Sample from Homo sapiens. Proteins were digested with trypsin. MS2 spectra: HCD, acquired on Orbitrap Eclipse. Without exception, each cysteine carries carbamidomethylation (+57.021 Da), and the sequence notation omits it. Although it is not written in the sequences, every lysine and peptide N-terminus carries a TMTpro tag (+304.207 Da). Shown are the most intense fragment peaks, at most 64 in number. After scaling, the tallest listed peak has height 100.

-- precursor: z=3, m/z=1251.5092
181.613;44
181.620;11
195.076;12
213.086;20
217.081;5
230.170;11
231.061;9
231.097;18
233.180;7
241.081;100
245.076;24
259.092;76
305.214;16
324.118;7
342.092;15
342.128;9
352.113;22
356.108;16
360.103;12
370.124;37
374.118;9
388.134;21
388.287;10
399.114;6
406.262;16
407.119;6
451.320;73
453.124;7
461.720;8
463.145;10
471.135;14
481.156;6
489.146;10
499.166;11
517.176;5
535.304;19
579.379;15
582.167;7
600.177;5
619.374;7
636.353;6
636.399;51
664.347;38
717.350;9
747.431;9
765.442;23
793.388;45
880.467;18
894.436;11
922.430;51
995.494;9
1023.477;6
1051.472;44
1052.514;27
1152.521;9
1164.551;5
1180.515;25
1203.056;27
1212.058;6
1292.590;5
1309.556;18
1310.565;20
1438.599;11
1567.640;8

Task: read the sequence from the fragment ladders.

The precursor at m/z 1251.5092, charge 3+, has a neutral mass of 3751.506 Da.

From a start of water plus a proton (19.018), the y ions read from the C-terminal end:
y1 451.320: +432.302 = K(+304.21)
y2 579.379: +128.059 = Q
y3 636.399: +57.020 = G
y4 765.442: +129.043 = E
y5 880.467: +115.025 = D
y6 995.494: +115.027 = D
y7 1052.514: +57.020 = G
Gap between the last y ion and the whole peptide (MH+): 2700.00 = residues left unassigned

We read the b series from the N-terminus, starting from a proton (1.007):
b1 406.262: +405.255 = T with the terminal +304.21
b2 535.304: +129.042 = E
b3 664.347: +129.043 = E
b4 793.388: +129.041 = E
b5 922.430: +129.042 = E
b6 1051.472: +129.042 = E
b7 1180.515: +129.043 = E
b8 1309.556: +129.041 = E
b9 1438.599: +129.043 = E
b10 1567.640: +129.041 = E

The complement of y 1052.514 lies 1133.37 from b 1567.640: residues left unassigned

Partial sequence: TEEEEEEEEE[gap 1133.37]GDDEGQK.

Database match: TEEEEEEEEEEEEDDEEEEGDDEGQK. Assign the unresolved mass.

1133.37 = EEEDDEEEE (calculated 1133.352)
Its calculated mass is 3751.501 Da, and the precursor gives 3751.506.

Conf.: 99%
Fragment assignments: int(ED-CO) at 217.08; int(DD) at 231.06; int(EE-CO) at 231.10; int(EE-H2O) at 241.08; int(ED) at 245.08; int(EE) at 259.09; intact tag at 305.21; int(EDD-H2O) at 342.09; int(EED-H2O) at 356.11; int(EDD) at 360.10; int(EEE-H2O) at 370.12; int(EED) at 374.12; int(EEE) at 388.13; b1 at 406.26; y1 at 451.32; int(EEDD) at 489.15; int(EEEE) at 517.18; b2 at 535.30; y2 at 579.38; y3-NH3 at 619.37; a3 at 636.35; y3 at 636.40; b3 at 664.35; y4-H2O at 747.43; y4 at 765.44; b4 at 793.39; y5 at 880.47; a5 at 894.44; b5 at 922.43; y6 at 995.49; a6 at 1023.48; b6 at 1051.47; y7 at 1052.51; a7 at 1152.52; b7 at 1180.52; y9-H2O at 1292.59; b8 at 1309.56; b8 M+1 at 1310.57; b9 at 1438.60; b10 at 1567.64